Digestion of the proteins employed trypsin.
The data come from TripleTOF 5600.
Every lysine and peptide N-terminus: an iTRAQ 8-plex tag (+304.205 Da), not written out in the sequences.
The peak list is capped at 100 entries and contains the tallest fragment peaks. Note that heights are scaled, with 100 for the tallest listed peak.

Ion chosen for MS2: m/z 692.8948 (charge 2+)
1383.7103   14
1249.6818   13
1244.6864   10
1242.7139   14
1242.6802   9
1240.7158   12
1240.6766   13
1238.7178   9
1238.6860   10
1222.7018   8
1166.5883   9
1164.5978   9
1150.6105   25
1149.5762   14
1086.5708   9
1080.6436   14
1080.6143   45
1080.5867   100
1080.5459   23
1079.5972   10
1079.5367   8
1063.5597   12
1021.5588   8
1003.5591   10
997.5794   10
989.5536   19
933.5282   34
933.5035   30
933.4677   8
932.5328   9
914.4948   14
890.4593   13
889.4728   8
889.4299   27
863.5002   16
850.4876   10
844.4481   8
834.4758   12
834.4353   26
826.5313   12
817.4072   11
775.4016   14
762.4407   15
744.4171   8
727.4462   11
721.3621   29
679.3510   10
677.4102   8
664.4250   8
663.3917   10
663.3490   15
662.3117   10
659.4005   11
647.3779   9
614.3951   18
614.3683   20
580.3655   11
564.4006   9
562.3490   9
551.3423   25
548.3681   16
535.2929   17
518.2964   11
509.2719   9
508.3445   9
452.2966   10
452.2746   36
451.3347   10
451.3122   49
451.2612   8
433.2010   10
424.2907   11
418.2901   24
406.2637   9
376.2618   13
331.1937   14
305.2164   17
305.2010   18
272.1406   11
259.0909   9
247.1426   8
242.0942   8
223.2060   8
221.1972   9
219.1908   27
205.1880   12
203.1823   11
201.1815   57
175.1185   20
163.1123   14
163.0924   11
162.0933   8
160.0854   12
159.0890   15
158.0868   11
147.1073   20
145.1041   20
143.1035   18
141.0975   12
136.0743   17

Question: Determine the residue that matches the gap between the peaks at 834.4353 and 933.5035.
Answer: The interval measures 99.0682 and matches valine (V), residue mass 99.0684.

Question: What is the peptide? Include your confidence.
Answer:
#1 FVIGEFVNR | 99%

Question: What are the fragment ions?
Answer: y1 at 175.1185, y4 at 535.2929, y7 at 834.4353, y8 at 933.5035, b1 at 452.2746, b2 at 551.3423, b3 at 664.4250, b5 at 850.4876, y7-NH3 at 817.4072

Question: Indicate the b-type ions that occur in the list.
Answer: b1, b2, b3 and b5.

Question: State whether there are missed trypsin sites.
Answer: No missed cleavages.

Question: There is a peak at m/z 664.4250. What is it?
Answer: The signal at m/z 664.4250 is annotated b3: the first 3 residues (FVI), charge 1+.